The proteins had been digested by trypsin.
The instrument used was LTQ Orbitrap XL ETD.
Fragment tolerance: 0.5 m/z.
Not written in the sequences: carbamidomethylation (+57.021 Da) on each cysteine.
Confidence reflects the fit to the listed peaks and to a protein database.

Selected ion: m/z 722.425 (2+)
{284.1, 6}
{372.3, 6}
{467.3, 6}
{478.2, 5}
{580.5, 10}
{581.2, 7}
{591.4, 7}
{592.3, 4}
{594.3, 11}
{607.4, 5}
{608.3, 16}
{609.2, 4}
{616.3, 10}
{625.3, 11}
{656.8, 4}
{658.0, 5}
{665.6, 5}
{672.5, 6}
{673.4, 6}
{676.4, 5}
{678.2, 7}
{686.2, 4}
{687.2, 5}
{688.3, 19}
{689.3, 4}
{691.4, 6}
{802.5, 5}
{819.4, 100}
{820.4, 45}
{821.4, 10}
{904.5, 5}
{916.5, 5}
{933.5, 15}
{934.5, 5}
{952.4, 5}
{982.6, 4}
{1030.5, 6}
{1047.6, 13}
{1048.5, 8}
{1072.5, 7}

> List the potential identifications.
VLALNNPPPRPQK
Assignment confidence: near certain, 99%

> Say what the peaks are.
372.3 is y3 | 819.4 is y7 | 933.5 is y8 | 467.3 is y8 2+ | 1047.6 is y9 | 616.3 is y11 2+ | 284.1 is b3 | 916.5 is b9 | 1072.5 is b10 | 1030.5 is y9-NH3 | 608.3 is y5-NH3 or b6-NH3 | 625.3 is y5 or b6 | 820.4 is y7 M+1 | 934.5 is y8 M+1 | 1048.5 is y9 M+1

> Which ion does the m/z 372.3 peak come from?
The ion y3 accounts for m/z 372.3: the last 3 residues (PQK), charge 1+.